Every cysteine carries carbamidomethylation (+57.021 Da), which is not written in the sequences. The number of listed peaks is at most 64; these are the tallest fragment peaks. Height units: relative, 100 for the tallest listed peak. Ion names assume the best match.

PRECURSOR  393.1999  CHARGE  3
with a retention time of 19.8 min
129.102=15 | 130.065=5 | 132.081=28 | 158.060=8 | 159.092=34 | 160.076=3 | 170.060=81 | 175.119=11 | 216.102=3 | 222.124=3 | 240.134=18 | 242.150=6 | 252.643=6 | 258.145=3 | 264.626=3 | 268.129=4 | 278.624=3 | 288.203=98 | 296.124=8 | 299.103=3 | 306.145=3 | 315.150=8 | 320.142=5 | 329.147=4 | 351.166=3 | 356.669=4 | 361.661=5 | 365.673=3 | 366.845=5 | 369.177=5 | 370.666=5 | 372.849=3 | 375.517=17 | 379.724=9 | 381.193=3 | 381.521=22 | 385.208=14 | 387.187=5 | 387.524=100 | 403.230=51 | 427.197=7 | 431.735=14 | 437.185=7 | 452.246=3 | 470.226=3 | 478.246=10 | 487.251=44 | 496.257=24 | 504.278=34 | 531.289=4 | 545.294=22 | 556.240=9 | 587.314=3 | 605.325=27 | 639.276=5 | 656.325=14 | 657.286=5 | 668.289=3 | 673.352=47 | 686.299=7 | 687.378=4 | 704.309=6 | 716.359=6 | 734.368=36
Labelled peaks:
159.092 → immonium W
175.119 → y1+
240.134 → int EK-H2O
252.643 → y4++
258.145 → int EK
278.624 → b4-NH3++
288.203 → y2+
329.147 → b5-NH3++
369.177 → int EKE-H2O
387.187 → int EKE
387.524 → parent-NH3+++
403.230 → y3+
427.197 → b3-NH3+
431.735 → y7++
437.185 → b7-NH3++
487.251 → y4-NH3+
496.257 → y8++
504.278 → y4+
556.240 → b4-NH3+
587.314 → y5-H2O+
605.325 → y5+
657.286 → b5-NH3+
716.359 → y6-H2O+
734.368 → y6+
Peptide candidates:
#1 WEKETTDLR - near certain
Modified residues: none
Formula: C51H80N14O18
Calculated mass: 1176.5775 Da
Precursor error: +0.3 ppm
Bond coverage: 8 of 8

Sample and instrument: Sample details: run type: standard. Fragmented by HCD. Origin: chemical peptide synthesis.